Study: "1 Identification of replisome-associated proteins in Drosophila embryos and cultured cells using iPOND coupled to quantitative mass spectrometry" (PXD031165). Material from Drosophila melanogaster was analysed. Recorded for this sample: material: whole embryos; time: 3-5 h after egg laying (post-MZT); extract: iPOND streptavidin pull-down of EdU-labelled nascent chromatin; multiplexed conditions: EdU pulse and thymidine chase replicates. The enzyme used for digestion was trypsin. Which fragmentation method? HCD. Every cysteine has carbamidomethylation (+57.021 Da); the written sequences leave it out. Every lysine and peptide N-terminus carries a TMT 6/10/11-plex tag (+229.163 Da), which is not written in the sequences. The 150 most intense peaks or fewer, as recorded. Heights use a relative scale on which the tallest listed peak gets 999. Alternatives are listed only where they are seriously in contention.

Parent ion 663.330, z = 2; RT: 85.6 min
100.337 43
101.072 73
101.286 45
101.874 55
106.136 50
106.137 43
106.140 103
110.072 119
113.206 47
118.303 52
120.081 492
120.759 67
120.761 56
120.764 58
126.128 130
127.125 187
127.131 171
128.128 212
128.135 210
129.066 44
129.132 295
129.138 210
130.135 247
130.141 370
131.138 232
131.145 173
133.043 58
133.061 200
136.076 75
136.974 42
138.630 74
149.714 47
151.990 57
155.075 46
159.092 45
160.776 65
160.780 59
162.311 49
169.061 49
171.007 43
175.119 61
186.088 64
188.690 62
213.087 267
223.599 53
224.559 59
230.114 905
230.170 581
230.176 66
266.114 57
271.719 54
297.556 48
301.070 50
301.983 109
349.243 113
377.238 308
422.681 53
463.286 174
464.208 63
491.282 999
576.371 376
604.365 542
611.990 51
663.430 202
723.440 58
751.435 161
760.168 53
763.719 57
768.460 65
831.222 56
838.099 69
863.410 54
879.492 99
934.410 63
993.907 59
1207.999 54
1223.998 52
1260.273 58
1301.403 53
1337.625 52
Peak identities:
mz,ion
133.061,y1 +N
230.114,y2 +P
377.238,b1 +F
491.282,b2 +N
604.365,b3 +L
751.435,b4 +F
879.492,b5 +Q
213.087,y2-NH3
349.243,a1
463.286,a2
576.371,a3
723.440,a4
186.088,int QG
101.072,immonium Q
120.081,immonium F
133.043,immonium C(cam)
230.170,whole tag
126.128,reporter
127.125,reporter
127.131,reporter
128.128,reporter
128.135,reporter
129.132,reporter
129.138,reporter
130.135,reporter
130.141,reporter
131.138,reporter
131.145,reporter
Possible peptides:
1. FNLFQGCPN, probability 0.99
Modifications: only the fixed ones
Formula: C57[13C]4H89N14[15N]O16S
Calculated mass: 1324.6437 Da
Share of listed intensity explained: 71%
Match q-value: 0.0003
Organism: Drosophila melanogaster
Precursor neutral mass: 1324.645 Da
Peptide ends: one end was not made by the enzyme